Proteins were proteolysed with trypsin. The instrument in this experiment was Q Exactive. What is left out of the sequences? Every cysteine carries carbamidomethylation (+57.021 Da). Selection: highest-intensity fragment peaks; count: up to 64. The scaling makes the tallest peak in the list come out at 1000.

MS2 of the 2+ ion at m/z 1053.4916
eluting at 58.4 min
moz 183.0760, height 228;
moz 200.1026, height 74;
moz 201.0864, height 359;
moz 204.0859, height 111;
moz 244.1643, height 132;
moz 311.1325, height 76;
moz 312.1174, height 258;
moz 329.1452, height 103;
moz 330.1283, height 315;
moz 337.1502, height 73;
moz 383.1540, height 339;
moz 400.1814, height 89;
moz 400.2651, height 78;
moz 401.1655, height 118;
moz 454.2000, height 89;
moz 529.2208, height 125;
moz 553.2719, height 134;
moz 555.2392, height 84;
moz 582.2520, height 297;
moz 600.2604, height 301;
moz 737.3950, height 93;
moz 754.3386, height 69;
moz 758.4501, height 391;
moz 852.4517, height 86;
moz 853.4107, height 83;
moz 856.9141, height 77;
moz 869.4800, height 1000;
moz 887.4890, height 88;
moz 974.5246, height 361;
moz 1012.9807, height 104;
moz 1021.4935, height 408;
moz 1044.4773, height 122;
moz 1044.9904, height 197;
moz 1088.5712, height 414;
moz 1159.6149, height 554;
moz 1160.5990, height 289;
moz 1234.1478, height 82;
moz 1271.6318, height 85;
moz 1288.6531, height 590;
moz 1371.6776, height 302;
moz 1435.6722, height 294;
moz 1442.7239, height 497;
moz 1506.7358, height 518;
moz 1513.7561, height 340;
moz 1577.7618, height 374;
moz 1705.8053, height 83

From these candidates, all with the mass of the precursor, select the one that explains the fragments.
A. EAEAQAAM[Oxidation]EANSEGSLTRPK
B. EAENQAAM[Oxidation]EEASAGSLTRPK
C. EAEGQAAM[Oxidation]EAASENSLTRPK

Candidate A: EAEAQAAM[Oxidation]EANSEGSLTRPK. Matches among the b and y ions: 18 for A, 5 for B and 4 for C.

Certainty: almost certain
Peaks accounted for: 183.0760: b2-18, 200.1026: AQ internal, 201.0864: b2, 244.1643: y2, 311.1325: EAQ-18 internal, 312.1174: b3-18, 329.1452: EAQ internal, 330.1283: b3, 383.1540: b4-18, 400.1814: AEAQ internal, 400.2651: y3, 401.1655: b4, 529.2208: b5, 582.2520: b6-18, 600.2604: b6, 754.3386: b8-64, 758.4501: y7, 853.4107: y16^2, 869.4800: y8-18, 887.4890: y8, 974.5246: y9, 1021.4935: p-64^2, 1044.4773: p-18^2, 1044.9904: p-17^2, 1088.5712: y10, 1159.6149: y11, 1271.6318: y12-17, 1288.6531: y12, 1371.6776: y13-64, 1435.6722: y13, 1442.7239: y14-64, 1506.7358: y14, 1513.7561: y15-64, 1577.7618: y15, 1705.8053: y16